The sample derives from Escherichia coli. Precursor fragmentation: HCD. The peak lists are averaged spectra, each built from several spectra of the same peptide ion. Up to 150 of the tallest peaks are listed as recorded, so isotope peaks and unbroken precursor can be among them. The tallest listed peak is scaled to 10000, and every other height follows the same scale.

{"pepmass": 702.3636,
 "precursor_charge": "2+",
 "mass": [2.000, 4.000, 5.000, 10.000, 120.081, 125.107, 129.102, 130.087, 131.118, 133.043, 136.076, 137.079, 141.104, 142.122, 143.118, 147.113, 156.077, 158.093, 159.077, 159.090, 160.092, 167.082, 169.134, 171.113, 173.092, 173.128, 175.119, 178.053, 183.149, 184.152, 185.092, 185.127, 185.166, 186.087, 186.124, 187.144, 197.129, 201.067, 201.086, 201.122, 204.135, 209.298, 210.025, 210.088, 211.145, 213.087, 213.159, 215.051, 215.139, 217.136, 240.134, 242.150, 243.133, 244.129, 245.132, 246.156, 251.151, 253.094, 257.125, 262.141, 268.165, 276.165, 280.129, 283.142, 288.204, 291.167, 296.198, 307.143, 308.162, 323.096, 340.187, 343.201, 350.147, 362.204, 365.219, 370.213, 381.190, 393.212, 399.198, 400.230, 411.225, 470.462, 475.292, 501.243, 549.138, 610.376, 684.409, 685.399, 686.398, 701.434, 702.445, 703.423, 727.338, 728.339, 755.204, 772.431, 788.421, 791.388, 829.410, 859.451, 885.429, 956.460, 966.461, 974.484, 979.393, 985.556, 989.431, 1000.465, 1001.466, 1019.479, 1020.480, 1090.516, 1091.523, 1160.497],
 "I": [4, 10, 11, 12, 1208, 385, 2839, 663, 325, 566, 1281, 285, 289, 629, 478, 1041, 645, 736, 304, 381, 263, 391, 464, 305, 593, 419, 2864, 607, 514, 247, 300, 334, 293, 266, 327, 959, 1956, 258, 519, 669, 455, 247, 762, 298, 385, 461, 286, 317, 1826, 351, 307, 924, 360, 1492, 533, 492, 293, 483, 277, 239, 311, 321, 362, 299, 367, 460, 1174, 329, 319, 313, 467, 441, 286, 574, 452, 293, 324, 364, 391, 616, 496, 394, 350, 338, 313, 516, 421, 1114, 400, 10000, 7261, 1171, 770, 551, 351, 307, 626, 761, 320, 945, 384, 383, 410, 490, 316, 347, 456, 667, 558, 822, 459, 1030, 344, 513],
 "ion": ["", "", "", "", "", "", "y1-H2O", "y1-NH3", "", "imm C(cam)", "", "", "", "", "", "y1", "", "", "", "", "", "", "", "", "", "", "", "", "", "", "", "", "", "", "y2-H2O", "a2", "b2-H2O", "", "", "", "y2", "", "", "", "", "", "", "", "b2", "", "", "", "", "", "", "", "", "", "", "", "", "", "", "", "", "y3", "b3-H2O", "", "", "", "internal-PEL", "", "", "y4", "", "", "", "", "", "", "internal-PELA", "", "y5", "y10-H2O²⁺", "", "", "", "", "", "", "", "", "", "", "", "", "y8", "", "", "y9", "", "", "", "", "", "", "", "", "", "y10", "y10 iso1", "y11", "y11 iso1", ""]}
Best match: LTVAC[Carbamidomethyl]ASPELASGK
Probability correct: 0.99
PTMs: carbamidomethylation on C5
From protein: Ribonuclease E (rne, P21513)
Species: Escherichia coli
Residues whose order the peaks leave open: L1-T2, S7-E9